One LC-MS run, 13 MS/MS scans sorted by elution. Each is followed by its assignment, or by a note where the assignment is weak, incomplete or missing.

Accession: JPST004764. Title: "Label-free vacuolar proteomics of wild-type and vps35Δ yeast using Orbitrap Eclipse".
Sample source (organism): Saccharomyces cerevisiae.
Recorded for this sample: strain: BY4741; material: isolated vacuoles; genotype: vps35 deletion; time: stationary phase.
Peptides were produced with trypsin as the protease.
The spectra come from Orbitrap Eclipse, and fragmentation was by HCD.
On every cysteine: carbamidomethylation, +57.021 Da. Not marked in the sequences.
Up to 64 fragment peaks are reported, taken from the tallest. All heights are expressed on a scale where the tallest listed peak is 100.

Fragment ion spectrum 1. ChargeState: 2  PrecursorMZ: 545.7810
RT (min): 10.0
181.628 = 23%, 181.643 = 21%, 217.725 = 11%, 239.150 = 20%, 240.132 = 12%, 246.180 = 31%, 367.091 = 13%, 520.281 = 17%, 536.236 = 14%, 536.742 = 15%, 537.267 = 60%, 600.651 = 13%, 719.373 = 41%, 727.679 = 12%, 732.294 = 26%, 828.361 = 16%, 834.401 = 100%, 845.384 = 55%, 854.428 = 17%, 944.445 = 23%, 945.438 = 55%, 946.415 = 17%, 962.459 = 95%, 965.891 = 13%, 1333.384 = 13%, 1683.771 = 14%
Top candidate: unidentified

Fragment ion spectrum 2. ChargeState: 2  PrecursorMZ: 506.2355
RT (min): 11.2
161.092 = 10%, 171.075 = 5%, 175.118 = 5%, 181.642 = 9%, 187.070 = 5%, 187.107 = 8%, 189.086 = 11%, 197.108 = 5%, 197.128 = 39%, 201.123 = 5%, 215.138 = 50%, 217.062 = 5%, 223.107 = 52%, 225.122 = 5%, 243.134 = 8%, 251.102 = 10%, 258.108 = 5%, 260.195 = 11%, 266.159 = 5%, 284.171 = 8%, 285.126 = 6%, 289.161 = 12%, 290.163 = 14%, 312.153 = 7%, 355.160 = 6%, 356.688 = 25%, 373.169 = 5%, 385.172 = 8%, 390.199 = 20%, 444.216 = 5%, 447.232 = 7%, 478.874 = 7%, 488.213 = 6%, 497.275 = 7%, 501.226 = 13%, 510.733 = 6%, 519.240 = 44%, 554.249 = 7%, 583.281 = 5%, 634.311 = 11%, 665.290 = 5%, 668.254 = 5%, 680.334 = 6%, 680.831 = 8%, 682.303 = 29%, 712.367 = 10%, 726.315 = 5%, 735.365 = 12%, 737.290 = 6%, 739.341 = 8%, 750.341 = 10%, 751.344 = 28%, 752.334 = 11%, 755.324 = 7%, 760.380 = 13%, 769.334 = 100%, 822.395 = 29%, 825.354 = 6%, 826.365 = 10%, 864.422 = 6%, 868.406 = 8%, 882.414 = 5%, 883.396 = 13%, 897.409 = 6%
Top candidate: EISYENEK
Estimated probability: 85%
Other possibilities: other 15%
Molecular formula: C43H66N10O18; Monoisotopic mass: 1010.4557 Da; Precursor error: +0.8 ppm
Peak labels: y3 at 390.20, y4 at 519.24, y5 at 682.30, y6 at 769.33, y6^2 at 385.17, y7 at 882.41, b2 at 243.13, y3-NH3 at 373.17, y4-H2O at 501.23, b2-H2O at 225.12, b3-H2O at 312.15, a2 at 215.14

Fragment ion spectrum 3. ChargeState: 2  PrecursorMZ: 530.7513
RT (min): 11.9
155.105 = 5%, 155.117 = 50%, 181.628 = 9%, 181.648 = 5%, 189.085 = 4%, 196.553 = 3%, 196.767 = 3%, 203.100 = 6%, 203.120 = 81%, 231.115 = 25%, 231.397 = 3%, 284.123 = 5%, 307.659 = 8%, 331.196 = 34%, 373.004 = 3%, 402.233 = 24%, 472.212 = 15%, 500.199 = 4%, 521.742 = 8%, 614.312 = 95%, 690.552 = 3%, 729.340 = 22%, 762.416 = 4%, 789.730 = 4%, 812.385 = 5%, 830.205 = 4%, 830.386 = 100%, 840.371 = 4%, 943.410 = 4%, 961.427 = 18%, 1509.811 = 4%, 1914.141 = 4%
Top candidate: VMNM[Oxidation]KFM[Oxidation]K
Estimated probability: 25%
Other possibilities: other 75%
Peak labels: y6 at 830.39, y7 at 961.43, b2 at 231.12, a2 at 203.12, p-H2O^2 at 521.74

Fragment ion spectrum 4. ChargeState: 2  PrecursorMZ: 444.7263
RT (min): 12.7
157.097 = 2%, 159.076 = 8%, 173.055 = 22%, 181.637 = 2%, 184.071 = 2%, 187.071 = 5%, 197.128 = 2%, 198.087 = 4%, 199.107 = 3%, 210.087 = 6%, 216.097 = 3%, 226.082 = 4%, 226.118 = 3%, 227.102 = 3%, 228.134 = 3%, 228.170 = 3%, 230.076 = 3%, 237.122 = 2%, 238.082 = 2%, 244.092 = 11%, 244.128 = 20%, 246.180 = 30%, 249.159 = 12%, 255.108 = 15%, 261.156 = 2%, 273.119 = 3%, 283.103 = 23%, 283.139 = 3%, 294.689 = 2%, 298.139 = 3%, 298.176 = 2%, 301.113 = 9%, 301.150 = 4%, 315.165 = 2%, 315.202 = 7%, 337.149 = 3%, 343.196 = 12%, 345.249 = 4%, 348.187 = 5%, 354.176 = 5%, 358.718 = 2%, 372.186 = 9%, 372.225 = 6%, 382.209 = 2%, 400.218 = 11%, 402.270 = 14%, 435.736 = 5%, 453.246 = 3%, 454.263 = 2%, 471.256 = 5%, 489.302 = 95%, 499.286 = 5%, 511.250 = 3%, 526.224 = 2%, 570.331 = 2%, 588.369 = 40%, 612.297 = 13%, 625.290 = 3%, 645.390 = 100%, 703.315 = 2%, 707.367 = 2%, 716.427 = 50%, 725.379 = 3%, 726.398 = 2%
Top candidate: YLTYSNK
Estimated probability: 90%
Molecular formula: C41H61N9O13; Monoisotopic mass: 887.4389 Da; Precursor error: -0.9 ppm
Peak labels: y2 at 261.16, y3 at 348.19, y4 at 511.25, y5 at 612.30, y6 at 725.38, y2-NH3 at 244.13, y5-NH3^2 at 298.14, y6-H2O at 707.37, a2 at 249.16
Further peaks fit a co-eluting peptide: GDAGVSGVVK (2+), giving b2 at 173.06, b3 at 244.09, y2 at 246.18, b4 at 301.11, y3 at 345.25, y4 at 402.27, y5 at 489.30, y6 at 588.37, y7 at 645.39, y8 at 716.43

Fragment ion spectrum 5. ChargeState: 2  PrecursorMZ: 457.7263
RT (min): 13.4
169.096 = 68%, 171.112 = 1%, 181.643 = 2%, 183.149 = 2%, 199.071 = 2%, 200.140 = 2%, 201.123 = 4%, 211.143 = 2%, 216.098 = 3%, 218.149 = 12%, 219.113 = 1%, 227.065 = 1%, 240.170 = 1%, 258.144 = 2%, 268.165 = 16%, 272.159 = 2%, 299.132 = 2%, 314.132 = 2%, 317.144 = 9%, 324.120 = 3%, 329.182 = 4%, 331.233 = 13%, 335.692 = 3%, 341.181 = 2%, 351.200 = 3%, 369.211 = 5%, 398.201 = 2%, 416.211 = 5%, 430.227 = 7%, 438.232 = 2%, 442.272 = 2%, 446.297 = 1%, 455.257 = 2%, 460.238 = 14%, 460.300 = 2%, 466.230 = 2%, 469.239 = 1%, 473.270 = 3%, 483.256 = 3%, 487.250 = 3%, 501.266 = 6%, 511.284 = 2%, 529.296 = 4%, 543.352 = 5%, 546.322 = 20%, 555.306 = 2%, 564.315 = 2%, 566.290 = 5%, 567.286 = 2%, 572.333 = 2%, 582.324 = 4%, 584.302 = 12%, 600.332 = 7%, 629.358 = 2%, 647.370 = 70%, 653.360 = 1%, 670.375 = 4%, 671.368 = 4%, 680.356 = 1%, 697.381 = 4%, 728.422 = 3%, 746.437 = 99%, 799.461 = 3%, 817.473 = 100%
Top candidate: EDPLPSEK
Estimated probability: 40%
Other possibilities: other 60%
Peak labels: y4 at 460.24, y6 at 670.38, y6^2 at 335.69, y2-H2O at 258.14, y5-H2O at 555.31, y6-NH3 at 653.36, b2-H2O at 227.07, b3-H2O at 324.12, a3 at 314.13

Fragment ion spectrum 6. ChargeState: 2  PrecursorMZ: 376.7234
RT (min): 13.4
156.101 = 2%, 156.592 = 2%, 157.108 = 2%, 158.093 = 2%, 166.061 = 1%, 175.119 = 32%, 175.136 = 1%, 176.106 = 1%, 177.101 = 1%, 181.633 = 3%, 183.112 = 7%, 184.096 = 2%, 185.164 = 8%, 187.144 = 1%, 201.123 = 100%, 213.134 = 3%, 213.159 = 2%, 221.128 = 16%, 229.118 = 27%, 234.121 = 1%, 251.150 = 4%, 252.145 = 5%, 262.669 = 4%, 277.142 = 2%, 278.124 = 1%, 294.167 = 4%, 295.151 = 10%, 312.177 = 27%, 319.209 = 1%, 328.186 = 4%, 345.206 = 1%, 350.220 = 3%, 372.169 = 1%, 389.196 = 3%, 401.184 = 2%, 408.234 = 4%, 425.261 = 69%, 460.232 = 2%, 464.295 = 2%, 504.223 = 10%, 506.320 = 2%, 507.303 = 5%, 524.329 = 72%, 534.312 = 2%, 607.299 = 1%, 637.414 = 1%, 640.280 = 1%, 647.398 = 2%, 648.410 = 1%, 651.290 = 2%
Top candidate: unknown

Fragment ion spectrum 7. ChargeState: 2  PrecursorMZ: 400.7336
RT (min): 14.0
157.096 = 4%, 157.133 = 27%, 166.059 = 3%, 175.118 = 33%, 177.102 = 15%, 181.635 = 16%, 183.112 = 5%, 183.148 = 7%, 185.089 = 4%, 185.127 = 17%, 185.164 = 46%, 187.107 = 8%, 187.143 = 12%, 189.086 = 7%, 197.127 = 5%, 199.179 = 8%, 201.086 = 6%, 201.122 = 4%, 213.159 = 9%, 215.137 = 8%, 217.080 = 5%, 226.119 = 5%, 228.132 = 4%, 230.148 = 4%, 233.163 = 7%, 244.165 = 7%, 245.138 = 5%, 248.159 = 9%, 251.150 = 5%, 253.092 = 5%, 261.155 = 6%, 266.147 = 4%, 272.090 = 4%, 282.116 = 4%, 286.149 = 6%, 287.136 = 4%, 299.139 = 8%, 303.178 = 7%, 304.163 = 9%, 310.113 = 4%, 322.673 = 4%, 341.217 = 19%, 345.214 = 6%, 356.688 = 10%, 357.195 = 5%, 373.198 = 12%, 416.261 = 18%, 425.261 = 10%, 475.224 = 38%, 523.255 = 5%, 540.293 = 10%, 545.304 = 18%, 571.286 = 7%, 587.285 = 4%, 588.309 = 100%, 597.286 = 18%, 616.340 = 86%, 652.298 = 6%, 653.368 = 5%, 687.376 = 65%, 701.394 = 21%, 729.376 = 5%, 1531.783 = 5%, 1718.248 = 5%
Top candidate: LAAELQR
Estimated probability: 98%
Molecular formula: C34H61N11O11; Monoisotopic mass: 799.4552 Da; Precursor error: -3.2 ppm
Peak labels: y1 at 175.12, y2 at 303.18, y3 at 416.26, y4 at 545.30, y5 at 616.34, y6 at 687.38, b2 at 185.13, y2-NH3 at 286.15, a2 at 157.13

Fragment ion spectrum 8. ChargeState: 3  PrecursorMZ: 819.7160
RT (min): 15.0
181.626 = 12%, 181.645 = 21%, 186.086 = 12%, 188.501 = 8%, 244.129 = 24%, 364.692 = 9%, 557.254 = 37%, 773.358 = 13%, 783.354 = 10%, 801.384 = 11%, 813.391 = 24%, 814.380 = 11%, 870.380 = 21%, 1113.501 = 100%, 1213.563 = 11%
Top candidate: not identified

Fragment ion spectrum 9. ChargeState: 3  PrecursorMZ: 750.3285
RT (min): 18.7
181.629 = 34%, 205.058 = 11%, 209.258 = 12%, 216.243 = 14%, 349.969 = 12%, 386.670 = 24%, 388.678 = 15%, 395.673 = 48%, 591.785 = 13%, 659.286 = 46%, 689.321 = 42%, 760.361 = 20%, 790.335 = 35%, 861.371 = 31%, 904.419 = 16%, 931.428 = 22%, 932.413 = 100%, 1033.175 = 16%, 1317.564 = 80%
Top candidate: no peptide assigned

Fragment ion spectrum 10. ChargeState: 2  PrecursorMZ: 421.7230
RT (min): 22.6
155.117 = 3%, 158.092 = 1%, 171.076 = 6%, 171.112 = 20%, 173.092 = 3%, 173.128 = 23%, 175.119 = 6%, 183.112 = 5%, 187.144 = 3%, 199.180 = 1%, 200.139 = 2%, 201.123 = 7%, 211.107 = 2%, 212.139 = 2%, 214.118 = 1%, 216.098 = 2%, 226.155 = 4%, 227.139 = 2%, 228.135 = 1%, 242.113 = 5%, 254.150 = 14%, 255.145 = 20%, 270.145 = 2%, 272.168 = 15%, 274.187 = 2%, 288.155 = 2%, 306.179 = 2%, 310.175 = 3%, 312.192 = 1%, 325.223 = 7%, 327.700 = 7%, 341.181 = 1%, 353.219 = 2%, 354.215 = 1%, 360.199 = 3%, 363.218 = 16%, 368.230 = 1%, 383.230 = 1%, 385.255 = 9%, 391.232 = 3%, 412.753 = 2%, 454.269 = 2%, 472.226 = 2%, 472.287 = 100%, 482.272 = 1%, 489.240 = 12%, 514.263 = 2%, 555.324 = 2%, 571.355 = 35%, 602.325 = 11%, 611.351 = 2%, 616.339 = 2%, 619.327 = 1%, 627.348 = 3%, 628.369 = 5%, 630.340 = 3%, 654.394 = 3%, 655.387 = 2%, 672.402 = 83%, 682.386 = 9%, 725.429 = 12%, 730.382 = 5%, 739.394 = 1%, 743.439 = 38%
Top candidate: not identified
Part of the spectrum fits: VATVSLPR (2+), giving b2 at 171.11, y1 at 175.12, y3 at 385.26, y4 at 472.29, y5 at 571.36, y6 at 672.40, y7 at 743.44

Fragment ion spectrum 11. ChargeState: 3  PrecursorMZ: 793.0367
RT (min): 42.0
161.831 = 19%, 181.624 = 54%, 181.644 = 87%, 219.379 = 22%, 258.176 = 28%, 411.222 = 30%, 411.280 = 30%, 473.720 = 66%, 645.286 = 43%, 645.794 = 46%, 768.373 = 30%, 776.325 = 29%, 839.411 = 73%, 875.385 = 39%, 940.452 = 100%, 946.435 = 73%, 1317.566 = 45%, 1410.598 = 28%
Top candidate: none found

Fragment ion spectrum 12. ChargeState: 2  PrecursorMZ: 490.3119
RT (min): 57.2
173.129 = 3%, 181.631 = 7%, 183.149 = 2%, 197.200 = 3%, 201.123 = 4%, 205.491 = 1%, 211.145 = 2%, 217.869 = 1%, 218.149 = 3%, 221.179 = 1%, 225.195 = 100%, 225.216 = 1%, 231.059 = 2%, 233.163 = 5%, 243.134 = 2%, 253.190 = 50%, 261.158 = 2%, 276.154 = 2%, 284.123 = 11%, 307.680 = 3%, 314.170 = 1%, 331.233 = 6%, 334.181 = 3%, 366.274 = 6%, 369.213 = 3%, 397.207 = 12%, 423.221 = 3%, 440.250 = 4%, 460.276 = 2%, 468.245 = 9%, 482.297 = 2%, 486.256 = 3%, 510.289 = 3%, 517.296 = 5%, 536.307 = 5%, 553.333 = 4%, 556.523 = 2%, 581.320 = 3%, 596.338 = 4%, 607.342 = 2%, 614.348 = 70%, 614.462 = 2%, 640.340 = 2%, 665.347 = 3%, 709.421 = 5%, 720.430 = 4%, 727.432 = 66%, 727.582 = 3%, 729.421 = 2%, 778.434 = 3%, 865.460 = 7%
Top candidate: unidentified

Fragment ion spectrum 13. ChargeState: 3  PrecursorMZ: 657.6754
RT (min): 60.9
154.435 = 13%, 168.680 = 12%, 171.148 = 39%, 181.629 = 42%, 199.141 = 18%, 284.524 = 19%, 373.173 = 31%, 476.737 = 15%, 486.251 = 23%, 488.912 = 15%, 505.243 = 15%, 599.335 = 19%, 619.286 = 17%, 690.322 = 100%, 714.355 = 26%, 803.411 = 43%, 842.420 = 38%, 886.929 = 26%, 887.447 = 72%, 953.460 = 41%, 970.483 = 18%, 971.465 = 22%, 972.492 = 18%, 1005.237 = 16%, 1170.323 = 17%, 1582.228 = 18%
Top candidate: none found